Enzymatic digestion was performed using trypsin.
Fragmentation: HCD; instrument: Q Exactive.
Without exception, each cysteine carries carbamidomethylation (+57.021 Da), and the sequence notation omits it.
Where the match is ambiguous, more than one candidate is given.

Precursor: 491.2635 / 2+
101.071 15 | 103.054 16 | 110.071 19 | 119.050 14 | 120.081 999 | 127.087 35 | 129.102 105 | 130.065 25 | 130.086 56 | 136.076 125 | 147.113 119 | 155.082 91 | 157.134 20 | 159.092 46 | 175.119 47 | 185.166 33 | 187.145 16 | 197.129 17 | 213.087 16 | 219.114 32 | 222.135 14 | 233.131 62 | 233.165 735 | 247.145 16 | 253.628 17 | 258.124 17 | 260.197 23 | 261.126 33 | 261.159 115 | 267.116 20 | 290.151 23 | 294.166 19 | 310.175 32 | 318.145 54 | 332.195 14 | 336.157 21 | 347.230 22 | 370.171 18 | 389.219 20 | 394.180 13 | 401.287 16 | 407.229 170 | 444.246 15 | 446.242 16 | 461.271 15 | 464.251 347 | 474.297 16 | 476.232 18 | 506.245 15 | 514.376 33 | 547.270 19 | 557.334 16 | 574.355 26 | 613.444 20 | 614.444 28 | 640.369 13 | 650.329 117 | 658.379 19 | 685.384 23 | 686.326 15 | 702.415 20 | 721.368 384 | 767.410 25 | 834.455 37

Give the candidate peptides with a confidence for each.
FIAWGPYK, probability 99%

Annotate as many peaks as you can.
y1 +K 147.113, y2 +Y 310.175, y3 +P 407.229, y4 +G 464.251, y5 +W 650.329, y6 +A 721.368, y7 +I 834.455, b2 +FI 261.159, b3 +A 332.195, y1-H2O 129.102, y1-NH3 130.086, y3-H2O 389.219, y4-H2O 446.242, a2 233.165, GP-CO internal 127.087, GP internal 155.082, AW internal 258.124, PY internal 261.126, GPY internal 318.145, imm F 120.081, imm Y 136.076, imm W 159.092
Looks chimeric with: KLDSITLQINSLK (3+), giving y2 260.197, y3 347.230, b4 444.246, y4 461.271, y5 574.355, b6 658.379, y6 702.415